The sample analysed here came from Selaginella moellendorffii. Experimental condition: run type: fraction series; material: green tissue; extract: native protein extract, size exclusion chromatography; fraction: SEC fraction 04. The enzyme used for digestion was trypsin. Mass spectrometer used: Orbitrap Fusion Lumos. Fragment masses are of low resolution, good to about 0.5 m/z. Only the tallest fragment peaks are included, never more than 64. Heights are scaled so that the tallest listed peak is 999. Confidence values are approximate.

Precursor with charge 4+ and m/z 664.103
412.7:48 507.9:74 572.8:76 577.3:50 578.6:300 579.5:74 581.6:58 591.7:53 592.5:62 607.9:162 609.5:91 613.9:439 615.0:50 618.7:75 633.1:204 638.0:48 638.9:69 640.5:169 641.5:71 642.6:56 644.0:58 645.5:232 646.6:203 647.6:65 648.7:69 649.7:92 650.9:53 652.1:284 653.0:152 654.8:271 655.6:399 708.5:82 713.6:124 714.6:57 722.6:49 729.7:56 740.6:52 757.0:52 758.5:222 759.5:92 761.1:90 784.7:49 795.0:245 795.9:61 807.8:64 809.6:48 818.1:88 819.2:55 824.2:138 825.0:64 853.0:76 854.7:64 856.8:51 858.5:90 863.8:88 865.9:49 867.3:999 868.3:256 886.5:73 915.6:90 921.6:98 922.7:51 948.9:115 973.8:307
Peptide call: PSSPYILYPDLKPPSSPTPSRPEK, 99%
PTMs: none | Chemical formula: C122H189N29O37 | Calculated monoisotopic mass: 2652.3799 Da | Intensity explained: 40% | Bond coverage: 9 of 23 | Order not shown by the fragments: P1-S2, P4-Y5, P9-D10, L11-K12, P13-T18, P19-K24
Peak assignments: 713.6 [y6], 640.5 [y12++], 761.1 [y14++], 867.3 [y16++], 578.6 [y16+++], 948.9 [y17++], 633.1 [y17+++], 708.5 [y19+++], 795.0 [y21+++], 824.2 [y22+++], 645.5 [b6], 758.5 [b7], 921.6 [b8], 740.6 [b7-H2O], 714.6 [y6 iso1], 759.5 [b7 iso1], 922.7 [b8 iso1]